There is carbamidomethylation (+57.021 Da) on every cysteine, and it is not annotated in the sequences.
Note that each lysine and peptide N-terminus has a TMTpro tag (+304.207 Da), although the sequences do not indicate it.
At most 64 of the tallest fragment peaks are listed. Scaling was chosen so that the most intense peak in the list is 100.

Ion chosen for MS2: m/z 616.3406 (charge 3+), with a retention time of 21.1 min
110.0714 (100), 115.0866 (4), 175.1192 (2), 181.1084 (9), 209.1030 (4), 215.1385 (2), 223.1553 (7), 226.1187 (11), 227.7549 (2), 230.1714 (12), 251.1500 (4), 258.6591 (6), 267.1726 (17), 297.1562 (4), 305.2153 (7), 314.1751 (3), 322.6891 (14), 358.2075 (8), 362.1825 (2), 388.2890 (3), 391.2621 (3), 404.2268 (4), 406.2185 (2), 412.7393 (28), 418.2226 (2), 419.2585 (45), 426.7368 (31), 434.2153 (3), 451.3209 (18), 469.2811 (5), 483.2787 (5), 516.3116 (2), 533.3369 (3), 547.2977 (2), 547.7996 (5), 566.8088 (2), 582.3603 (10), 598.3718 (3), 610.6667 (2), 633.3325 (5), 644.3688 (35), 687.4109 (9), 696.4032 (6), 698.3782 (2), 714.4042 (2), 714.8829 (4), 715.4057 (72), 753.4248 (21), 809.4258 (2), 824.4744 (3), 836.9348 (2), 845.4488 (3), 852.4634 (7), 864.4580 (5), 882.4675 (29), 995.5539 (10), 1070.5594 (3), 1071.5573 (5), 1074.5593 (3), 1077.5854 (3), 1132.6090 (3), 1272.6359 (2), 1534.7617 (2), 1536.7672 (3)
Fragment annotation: [(451.3209, "y1"), (582.3603, "y2"), (696.4032, "y3"), (753.4248, "y4"), (882.4675, "y5"), (995.5539, "y6"), (1132.6090, "y7"), (566.8088, "y7++"), (714.8829, "y10++"), (419.2585, "b1"), (516.3116, "b2"), (644.3688, "b3"), (715.4057, "b4"), (852.4634, "b5"), (426.7368, "b5++"), (483.2787, "b6++"), (547.7996, "b7++"), (633.3325, "b9++"), (864.4580, "y5-H2O"), (698.3782, "b4-NH3"), (418.2226, "b5-NH3++"), (391.2621, "a1"), (687.4109, "a4"), (824.4744, "a5"), (610.6667, "precursor-NH3+++"), (181.1084, "internal-AH-CO"), (209.1030, "internal-AH"), (223.1553, "internal-HI-CO"), (226.1187, "internal-PQ"), (251.1500, "internal-HI"), (297.1562, "internal-PQA"), (434.2153, "internal-PQAH"), (547.2977, "internal-PQAHI"), (110.0714, "imm H"), (305.2153, "whole tag")]
Candidate: NPQAHIEGNMK
Conf.: 99%
Next best: n/a
Mods: only the fixed ones | Theoretical neutral mass: 1846.0016 Da | Precursor error: -0.9 ppm | Bond coverage: 10 of 10 | From protein: GDP-mannose 4,6 dehydratase (GMDS, O60547) | Location: 71-81 | Order not shown by the fragments: none

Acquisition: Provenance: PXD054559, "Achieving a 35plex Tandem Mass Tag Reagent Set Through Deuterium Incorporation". Organism of origin: Homo sapiens. Sample conditions: material: cells. Cleavage enzyme: trypsin. The fragments were produced by HCD.